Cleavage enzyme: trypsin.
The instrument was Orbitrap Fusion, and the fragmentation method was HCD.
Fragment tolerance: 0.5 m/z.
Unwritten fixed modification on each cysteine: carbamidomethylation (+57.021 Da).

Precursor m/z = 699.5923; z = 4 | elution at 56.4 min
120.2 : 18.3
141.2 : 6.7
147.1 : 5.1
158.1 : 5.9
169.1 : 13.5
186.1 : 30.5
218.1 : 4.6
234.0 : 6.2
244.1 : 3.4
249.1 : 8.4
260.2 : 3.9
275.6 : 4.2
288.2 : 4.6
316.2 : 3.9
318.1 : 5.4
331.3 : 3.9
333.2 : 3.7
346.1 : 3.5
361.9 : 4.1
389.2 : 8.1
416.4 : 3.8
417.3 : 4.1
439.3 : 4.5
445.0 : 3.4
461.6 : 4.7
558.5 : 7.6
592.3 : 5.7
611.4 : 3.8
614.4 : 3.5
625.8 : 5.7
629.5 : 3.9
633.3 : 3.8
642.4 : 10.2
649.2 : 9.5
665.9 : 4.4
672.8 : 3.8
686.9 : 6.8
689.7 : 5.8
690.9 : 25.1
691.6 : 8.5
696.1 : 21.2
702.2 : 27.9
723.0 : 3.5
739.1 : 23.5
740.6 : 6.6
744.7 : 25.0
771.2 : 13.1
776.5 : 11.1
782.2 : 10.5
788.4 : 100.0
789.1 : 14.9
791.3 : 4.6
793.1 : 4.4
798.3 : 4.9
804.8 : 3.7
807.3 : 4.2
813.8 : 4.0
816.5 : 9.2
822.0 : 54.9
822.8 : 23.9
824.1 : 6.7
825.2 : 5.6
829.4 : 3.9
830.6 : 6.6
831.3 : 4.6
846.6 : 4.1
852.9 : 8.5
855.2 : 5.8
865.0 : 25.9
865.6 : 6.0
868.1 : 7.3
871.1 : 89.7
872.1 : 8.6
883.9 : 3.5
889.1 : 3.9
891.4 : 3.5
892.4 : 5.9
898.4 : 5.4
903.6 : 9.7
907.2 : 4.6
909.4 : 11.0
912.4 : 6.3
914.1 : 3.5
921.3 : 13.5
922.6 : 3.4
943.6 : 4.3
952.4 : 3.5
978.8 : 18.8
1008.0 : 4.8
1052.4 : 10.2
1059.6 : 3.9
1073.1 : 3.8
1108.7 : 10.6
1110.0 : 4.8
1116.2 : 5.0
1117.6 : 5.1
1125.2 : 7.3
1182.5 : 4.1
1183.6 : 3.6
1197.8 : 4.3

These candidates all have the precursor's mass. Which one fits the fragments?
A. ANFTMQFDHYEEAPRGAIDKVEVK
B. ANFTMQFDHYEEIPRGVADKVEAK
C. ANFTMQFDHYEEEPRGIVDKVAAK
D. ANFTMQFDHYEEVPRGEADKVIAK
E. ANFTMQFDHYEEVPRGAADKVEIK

Option D. Totals of matched b and y ions: 18 for A, 18 for B, 19 for C, 24 for D and 22 for E.

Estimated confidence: 99%
Peak labels:
y20+++	788.4
y22+++	871.1
y21+++	822.0
b2	186.1
y19+++ or y7	744.7
y17++	978.8
imm(F)	120.2
y16++	921.3
b2-NH3	169.1
y14++	771.2
y18++	1052.4
y15++	852.9
y5	558.5
a2	158.1
y1	147.1
y19++	1116.2
y2	218.1
b3-NH3	316.2
y3	331.3
b3	333.2